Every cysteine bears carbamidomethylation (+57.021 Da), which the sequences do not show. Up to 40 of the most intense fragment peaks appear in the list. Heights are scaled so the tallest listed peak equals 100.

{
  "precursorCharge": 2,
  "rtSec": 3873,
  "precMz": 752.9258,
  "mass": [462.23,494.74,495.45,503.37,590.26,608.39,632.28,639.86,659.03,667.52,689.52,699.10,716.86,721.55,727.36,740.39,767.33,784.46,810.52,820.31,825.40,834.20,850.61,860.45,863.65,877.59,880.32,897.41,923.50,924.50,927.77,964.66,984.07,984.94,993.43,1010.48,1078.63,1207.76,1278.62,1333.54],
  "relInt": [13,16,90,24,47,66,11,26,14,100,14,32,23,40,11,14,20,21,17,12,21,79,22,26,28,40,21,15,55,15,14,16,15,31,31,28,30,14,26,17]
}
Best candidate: LLAENNEIISNIR[Label:13C(6)], probability 0.99
Modified residues: a heavy SILAC label on R13; Theoretical neutral mass: 1503.8352 Da; Matched intensity: 36%; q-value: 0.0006; Taxon: Mus musculus; Order not shown by the fragments: S10-R13
Peak identities:
- 495.45: y4
- 608.39: y5
- 639.86: y11 2+
- 721.55: y6
- 767.33: b7-NH3
- 784.46: b7
- 850.61: y7
- 897.41: b8
- 964.66: y8
- 1010.48: b9
- 1078.63: y9
- 1207.76: y10
- 1278.62: y11

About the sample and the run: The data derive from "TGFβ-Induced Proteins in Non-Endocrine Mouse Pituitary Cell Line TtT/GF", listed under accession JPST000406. Material from Mus musculus was analysed. Sample details: strain: TtT/GF; material: cultured cells; silac mix: vehicle (light) and TGFβ (heavy); fraction: fraction 4. Protein cleavage by trypsin. Note that the instrument was LTQ Orbitrap. Fragments were measured at unit resolution, so match them within 0.5 m/z.